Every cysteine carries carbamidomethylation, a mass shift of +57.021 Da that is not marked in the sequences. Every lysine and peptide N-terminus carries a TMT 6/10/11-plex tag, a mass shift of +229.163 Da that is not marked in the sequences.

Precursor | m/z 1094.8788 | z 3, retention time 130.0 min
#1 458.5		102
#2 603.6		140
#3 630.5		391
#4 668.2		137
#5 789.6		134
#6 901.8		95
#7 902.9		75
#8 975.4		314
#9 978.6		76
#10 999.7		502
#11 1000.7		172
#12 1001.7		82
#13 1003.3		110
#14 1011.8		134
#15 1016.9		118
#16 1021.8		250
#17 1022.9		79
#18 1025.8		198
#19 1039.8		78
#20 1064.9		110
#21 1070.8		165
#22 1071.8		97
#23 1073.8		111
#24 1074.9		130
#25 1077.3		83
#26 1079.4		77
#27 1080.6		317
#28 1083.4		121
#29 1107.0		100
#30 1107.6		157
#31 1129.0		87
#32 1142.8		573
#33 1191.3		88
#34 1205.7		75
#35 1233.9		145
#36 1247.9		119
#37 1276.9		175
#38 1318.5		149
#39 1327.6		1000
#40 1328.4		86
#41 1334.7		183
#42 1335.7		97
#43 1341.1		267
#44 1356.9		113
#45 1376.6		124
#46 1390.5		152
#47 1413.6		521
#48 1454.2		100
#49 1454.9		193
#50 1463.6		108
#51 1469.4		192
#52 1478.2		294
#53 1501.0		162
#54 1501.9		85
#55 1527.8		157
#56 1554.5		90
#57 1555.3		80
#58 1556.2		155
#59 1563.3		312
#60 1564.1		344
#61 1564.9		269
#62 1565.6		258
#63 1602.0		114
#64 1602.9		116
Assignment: unidentified
Precursor neutral mass: 3281.615 Da

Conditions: Species sampled: Mus musculus. Experimental condition: strain: Diversity Outbred; material: heart; mixed in run: 10 mice of ages 6, 12 and 18 months, both sexes. Proteolysis was carried out with trypsin. Acquired on Orbitrap Fusion with CID. Fragments were measured at unit resolution, so match them within 0.5 m/z.